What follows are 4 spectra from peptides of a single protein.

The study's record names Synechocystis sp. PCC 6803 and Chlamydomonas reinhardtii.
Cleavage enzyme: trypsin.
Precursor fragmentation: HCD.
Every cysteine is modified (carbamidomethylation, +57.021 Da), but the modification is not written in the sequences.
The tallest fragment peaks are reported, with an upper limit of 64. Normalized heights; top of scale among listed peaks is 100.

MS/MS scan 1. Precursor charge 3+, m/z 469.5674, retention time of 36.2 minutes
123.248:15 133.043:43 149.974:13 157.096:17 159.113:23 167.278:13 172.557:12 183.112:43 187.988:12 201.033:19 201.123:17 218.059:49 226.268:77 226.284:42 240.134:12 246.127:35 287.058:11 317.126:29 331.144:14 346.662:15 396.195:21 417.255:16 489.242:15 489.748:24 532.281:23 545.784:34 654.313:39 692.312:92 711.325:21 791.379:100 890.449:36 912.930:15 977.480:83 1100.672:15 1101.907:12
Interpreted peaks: 133.04 imm C(cam), 157.10 b2, 183.11 int(LS-18), 201.12 int(LS), 218.06 int(GC), 317.13 b3, 331.14 int(GCL), 346.66 y5^2, 396.20 y6^2, 417.26 y3, 489.24 y8^2, 532.28 y4, 545.78 y9^2, 654.31 y11^2, 692.31 y5, 791.38 y6, 890.45 y7, 977.48 y8
Putative peptide: VGCLSVVCDNKR
Conf.: almost certain

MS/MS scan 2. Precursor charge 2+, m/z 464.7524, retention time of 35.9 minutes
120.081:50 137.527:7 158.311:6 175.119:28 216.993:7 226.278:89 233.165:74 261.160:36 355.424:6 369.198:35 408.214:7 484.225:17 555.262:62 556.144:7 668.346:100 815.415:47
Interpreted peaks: 120.08 imm F, 175.12 y1, 233.17 a2, 261.16 b2, 369.20 y3, 408.21 y7^2, 484.23 y4, 555.26 y5, 668.35 y6, 815.42 y7
Putative peptide: IFLADGHR
Conf.: almost certain

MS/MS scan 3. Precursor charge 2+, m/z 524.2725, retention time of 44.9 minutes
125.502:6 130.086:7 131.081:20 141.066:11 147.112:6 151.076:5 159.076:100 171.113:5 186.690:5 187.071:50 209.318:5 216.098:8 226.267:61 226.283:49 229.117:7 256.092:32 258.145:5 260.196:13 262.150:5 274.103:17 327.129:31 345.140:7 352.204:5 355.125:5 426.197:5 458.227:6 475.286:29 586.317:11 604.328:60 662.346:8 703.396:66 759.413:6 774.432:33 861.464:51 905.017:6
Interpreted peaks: 130.09 y1-17, 147.11 y1, 159.08 a2, 171.11 int(AV), 187.07 b2, 216.10 int(SQ), 229.12 int(VE), 256.09 b3-18, 258.15 int(SAV), 260.20 y2, 274.10 b3, 327.13 b4-18, 345.14 b4, 352.20 y6^2, 426.20 b5-18, 458.23 int(ESQL), 475.29 y4, 586.32 y5-18, 604.33 y5, 703.40 y6, 774.43 y7, 861.46 y8
Putative peptide: DASAVESQLK
Conf.: highly likely

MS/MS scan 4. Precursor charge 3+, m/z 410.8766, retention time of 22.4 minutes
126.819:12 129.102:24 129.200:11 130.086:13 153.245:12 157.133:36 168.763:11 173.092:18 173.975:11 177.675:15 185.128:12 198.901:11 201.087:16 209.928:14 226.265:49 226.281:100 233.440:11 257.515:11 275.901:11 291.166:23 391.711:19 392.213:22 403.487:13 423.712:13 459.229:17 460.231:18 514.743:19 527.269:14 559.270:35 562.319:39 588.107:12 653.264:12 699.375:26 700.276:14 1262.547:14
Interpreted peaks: 129.10 y1-18, 130.09 y1-17, 157.13 a2, 185.13 b2, 291.17 y3, 391.71 y8-64^2, 392.21 y4, 423.71 y8^2, 459.23 y9^2, 514.74 y10-18^2, 527.27 y11-64^2, 559.27 y11^2, 562.32 y6, 699.38 y7
Putative peptide: LAEAM[+15.9949]HAVTSGK
Conf.: almost certain

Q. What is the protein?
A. Aspartate aminotransferase (CHLRE_06g257950v5, A0A2K3DMH6, Chlamydomonas reinhardtii).

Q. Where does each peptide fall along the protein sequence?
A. IFLADGHR (267-274), VGCLSVVCDNKR (292-303), DASAVESQLK (304-313), LAEAMHAVTSGK (425-436).

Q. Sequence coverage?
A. 42 of its 437 residues (10%).